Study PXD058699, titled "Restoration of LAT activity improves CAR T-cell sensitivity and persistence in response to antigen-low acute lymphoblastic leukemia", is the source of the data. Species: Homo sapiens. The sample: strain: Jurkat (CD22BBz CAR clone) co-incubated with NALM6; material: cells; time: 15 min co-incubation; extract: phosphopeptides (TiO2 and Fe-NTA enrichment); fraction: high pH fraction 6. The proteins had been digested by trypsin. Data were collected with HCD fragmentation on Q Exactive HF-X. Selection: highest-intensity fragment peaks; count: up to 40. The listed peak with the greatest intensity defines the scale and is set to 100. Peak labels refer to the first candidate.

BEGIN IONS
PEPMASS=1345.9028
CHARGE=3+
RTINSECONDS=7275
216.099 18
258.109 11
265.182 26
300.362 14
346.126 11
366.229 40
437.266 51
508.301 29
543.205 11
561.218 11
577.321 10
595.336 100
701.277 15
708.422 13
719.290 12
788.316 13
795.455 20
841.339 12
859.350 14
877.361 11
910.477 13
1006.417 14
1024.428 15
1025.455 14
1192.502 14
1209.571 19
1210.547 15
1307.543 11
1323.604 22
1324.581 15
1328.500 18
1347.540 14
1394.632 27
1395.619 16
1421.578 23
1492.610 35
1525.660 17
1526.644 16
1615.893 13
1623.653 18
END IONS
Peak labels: y2 (265.182) | y3 (366.229) | y4 (437.266) | y5 (508.301) | y6 (595.336) | y7 (708.422) | y8 (795.455) | y9 (910.477) | y11 (1192.502) | y12 (1307.543) | y13 (1421.578) | y14 (1492.610) | y15 (1623.653) | b2 (216.099) | b5 (561.218) | b7 (719.290) | b9 (877.361) | b10 (1024.428) | y6-H2O (577.321) | y12-H3PO4 (1209.571) | y13-H3PO4 (1323.604) | y14-H3PO4 (1394.632) | y15-H3PO4 (1525.660) | b5-H2O (543.205) | b7-H2O (701.277) | b8-H2O (788.316) | b9-H2O (859.350) | b10-H2O (1006.417) | internal-EQ (258.109) | internal-SEE (346.126)
Putative IDs:
#1 SQSEESASAFSADDLMSIDLAEQMANDS(ph)DDSISAATNK(+4) 0.90
Mods: phosphorylation on S28 and a SILAC label on K38; Formula: C158H248[2H]4N43O74PS2; Calculated mass: 4034.6708 Da; Mass error: +3.9 ppm; Bonds covered: 18 of 37; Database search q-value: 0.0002; Protein: Double-strand break repair protein MRE11 (MRE11, P49959); Protein positions: 531-568; Neutral mass: 4034.687 Da; Order not shown by the fragments: S1-Q2, S3-E5, S6-A7, S8-A9, S11-Q23, S28-D29, N37-K38